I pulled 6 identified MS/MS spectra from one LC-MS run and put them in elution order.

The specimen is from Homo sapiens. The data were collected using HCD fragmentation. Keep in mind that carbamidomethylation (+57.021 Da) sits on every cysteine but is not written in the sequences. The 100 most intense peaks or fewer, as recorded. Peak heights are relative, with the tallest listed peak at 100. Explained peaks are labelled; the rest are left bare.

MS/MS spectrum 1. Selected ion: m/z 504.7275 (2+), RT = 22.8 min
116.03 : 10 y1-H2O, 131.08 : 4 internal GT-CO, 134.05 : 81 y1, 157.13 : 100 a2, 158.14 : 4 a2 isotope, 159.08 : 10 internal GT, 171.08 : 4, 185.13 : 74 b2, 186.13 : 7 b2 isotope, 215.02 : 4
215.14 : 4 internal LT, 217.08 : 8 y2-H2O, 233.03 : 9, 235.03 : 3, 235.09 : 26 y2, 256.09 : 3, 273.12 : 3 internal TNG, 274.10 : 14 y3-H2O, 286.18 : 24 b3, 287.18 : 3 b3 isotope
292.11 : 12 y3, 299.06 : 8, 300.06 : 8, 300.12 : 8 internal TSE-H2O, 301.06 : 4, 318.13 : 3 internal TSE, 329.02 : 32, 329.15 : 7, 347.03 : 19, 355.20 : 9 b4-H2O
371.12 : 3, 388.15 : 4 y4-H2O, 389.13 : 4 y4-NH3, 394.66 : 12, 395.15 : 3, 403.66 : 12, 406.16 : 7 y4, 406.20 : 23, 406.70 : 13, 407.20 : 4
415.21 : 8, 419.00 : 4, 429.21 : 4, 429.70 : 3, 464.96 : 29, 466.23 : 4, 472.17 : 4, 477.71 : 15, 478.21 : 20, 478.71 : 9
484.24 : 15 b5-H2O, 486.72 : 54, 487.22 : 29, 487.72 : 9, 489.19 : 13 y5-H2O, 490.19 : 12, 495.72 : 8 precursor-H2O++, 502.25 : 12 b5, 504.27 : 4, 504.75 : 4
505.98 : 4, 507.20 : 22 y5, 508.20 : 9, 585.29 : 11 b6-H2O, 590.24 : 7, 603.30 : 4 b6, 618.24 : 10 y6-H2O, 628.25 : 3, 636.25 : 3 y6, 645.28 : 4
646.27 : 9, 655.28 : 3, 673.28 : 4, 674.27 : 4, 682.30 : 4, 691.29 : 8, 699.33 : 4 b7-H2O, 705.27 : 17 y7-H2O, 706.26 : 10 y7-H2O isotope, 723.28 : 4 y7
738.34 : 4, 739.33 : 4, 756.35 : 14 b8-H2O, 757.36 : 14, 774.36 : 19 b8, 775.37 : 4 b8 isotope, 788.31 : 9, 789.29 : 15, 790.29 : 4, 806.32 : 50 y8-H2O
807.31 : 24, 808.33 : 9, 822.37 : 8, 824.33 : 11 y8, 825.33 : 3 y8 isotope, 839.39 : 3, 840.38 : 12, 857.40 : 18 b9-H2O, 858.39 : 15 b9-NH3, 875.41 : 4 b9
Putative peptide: ALTSETNGTD (secure, 99%)

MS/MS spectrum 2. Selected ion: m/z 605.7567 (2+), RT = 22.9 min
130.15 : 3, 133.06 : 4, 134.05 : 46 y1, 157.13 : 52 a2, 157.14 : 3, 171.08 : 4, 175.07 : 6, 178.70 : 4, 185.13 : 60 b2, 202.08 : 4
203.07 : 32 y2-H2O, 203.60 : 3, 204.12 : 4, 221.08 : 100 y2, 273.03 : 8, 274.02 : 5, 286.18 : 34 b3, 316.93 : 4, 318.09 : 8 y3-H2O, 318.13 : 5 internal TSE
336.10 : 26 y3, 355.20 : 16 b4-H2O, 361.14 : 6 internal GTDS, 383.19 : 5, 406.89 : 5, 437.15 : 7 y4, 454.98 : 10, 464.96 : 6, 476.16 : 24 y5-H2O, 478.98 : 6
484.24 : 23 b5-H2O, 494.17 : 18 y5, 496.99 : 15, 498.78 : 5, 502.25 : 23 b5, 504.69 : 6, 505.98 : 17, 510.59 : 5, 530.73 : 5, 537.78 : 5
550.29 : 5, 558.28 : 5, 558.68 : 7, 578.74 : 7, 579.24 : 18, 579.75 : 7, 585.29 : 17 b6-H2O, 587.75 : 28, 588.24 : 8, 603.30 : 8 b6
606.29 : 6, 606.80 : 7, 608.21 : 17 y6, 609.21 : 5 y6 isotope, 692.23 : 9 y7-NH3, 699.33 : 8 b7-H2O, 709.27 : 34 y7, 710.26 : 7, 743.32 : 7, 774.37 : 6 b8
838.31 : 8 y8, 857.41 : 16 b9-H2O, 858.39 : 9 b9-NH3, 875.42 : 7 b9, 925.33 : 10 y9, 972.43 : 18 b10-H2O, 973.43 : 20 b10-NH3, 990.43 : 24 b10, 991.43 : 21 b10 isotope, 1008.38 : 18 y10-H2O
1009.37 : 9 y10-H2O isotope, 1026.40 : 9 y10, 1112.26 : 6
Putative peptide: ALTSETNGTDSN[Deamidated] (secure, 99%)

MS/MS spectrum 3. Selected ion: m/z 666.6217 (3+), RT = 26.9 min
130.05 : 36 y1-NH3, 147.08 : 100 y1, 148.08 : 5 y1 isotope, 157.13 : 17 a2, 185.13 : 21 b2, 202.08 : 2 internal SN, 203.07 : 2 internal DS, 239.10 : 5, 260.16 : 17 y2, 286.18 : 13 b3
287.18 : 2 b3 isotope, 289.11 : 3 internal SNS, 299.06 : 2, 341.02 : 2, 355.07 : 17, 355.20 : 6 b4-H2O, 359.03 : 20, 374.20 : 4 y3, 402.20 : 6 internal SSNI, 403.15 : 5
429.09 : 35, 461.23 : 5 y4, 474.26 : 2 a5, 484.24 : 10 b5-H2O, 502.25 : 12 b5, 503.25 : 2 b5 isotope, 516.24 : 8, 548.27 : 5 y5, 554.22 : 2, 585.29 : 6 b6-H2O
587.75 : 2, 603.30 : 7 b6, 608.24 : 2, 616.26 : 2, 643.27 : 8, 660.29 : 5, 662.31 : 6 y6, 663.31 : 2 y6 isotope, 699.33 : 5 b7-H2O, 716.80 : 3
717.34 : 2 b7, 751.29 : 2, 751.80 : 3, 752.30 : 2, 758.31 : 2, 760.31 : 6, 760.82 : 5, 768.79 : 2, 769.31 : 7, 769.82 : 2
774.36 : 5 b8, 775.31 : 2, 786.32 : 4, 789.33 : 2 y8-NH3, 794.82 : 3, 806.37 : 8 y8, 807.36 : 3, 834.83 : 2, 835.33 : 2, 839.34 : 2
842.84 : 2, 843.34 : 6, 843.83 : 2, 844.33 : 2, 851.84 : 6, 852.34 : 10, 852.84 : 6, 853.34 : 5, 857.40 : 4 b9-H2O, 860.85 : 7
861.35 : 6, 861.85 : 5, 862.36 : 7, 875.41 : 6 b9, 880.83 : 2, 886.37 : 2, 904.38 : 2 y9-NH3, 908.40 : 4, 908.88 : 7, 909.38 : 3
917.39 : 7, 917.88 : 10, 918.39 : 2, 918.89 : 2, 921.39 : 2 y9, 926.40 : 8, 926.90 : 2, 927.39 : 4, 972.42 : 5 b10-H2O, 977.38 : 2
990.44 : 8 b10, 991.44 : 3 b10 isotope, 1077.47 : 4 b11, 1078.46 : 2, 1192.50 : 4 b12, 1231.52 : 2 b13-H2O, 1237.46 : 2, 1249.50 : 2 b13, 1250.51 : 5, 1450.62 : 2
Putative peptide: ALTSETNGTDSN[Deamidated]GSNSSNIQ (secure, 99%)

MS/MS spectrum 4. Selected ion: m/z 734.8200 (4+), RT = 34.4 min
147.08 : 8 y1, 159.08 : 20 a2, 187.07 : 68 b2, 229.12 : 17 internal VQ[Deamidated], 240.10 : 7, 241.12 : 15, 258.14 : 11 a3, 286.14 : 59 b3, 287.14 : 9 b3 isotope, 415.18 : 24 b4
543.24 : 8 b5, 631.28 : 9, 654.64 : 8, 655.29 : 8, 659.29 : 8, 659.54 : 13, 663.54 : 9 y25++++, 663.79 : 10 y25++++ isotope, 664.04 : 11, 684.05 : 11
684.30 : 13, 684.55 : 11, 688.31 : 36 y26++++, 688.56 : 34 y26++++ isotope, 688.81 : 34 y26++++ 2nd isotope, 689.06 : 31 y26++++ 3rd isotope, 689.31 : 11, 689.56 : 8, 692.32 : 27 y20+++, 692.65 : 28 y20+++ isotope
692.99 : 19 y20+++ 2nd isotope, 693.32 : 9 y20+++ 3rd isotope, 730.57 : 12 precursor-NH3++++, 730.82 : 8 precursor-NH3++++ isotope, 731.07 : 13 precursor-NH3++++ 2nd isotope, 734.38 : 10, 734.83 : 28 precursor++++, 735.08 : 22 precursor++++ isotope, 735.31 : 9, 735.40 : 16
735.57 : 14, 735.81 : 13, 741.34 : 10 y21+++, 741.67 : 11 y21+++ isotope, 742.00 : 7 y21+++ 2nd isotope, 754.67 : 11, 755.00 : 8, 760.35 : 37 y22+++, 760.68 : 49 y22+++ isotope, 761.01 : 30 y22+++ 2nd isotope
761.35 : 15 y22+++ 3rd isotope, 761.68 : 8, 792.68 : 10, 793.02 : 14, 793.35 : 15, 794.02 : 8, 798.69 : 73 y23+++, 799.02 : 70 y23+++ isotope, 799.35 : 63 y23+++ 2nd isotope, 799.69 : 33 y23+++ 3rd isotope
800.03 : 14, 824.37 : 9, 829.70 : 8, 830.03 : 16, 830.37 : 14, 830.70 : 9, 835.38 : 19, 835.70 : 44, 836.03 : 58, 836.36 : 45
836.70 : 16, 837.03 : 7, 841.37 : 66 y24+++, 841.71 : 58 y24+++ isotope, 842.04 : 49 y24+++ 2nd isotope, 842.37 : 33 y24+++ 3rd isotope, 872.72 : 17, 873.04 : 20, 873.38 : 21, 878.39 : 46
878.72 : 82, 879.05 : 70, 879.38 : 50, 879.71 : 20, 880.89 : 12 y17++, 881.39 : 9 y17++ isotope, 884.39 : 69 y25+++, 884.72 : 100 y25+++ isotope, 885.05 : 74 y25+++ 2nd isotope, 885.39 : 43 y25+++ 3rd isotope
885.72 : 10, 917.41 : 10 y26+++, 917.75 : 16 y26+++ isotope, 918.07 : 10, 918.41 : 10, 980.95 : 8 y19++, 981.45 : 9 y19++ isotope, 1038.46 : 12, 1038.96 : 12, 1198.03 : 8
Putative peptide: DAVQ[Deamidated]QDGFNSLNTAHATENHGTGNHTAQ (probable, 85%)

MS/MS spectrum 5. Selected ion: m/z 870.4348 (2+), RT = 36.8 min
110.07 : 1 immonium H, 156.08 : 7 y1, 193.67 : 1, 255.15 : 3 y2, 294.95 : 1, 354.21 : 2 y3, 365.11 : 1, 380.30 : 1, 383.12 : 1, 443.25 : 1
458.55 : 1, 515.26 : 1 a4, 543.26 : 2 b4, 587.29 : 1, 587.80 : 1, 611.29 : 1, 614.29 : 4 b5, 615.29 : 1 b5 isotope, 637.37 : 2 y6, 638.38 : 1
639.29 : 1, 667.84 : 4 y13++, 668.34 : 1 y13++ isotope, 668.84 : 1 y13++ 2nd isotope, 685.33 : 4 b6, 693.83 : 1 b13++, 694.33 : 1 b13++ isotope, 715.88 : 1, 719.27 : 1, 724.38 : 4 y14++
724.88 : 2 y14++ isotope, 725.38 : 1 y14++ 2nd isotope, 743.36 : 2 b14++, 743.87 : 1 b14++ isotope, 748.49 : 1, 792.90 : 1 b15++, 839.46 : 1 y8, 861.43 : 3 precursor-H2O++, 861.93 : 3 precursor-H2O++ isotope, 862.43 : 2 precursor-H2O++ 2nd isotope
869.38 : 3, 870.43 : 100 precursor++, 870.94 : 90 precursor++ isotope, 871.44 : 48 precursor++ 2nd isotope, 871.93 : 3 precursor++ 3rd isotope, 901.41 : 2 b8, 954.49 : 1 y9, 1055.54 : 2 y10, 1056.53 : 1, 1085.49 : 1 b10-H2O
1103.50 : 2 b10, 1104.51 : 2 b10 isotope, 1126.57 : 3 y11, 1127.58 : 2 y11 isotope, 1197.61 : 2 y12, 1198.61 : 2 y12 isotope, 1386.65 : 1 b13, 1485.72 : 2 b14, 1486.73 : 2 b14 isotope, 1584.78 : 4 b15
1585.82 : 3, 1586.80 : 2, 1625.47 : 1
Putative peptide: YELHAATDTTPSVVVH (secure, 99%)

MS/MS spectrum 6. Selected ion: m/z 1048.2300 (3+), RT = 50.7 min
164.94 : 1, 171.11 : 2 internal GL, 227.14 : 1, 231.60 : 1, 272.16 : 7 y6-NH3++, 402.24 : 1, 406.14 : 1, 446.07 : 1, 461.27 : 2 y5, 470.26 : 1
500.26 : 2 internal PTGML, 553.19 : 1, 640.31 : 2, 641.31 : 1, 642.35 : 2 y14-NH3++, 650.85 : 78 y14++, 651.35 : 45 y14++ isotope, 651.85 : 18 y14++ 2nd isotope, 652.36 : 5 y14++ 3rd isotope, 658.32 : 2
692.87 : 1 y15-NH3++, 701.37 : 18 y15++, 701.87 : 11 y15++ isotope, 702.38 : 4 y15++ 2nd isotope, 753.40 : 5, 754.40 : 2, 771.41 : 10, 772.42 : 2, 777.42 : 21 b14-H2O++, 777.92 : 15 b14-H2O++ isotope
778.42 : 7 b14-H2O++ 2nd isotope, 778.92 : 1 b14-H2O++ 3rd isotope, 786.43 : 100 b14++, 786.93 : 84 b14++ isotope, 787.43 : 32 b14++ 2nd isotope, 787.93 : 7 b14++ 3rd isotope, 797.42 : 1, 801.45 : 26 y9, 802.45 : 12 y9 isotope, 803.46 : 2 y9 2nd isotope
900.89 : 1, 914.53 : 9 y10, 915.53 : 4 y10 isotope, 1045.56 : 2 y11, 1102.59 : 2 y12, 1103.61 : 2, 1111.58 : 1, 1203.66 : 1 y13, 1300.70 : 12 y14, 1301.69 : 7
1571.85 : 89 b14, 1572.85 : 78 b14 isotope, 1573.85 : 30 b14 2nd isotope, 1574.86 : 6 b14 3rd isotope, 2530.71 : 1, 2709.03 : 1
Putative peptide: SVLREESESVLTLKGLTPTGMLPSGVLSGGK (probable, 90%)